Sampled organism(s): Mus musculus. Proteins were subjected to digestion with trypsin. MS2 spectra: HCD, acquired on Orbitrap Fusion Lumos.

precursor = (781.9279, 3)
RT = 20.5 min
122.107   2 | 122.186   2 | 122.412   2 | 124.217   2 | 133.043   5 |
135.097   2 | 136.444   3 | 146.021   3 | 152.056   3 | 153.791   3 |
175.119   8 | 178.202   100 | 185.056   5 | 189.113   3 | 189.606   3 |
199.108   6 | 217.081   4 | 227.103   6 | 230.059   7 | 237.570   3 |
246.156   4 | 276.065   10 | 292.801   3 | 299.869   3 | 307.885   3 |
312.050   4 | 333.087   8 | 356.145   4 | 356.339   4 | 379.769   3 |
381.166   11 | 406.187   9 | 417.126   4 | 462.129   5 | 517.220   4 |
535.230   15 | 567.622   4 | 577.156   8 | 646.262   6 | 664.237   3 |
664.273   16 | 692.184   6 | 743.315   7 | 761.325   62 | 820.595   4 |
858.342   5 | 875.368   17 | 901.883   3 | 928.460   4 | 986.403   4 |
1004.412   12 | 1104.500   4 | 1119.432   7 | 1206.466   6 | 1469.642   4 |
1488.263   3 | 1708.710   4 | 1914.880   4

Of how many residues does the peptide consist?
It has 20 residues.

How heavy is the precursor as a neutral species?
2342.762 Da, which is the difference m/z − 1.00728 multiplied by 3.

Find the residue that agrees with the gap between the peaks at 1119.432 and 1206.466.
It works out to 87.034, which fits serine (S) (residue mass 87.032).

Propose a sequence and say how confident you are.
1. C(+57.02)DGEDDC(+57.02)GDNSDENPEEC(+57.02)AR [confident]

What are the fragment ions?
a1 (133.043), y1 (175.119), int(PE-28) (199.108), int(PE) (227.103), y2 (246.156), b2 (276.065), b3 (333.087), int(PEE) (356.145), y6^2 (381.166), y3 (406.187), int(DGED) (417.126), b4 (462.129), y4-18 (517.220), y4 (535.230), b5 (577.156), y5-18 (646.262), y5 (664.273), b6 (692.184), y6-18 (743.315), y6 (761.325), y7-17 (858.342), y7 (875.368), y8-18 (986.403), y8 (1004.412), y9 (1119.432), y10 (1206.466)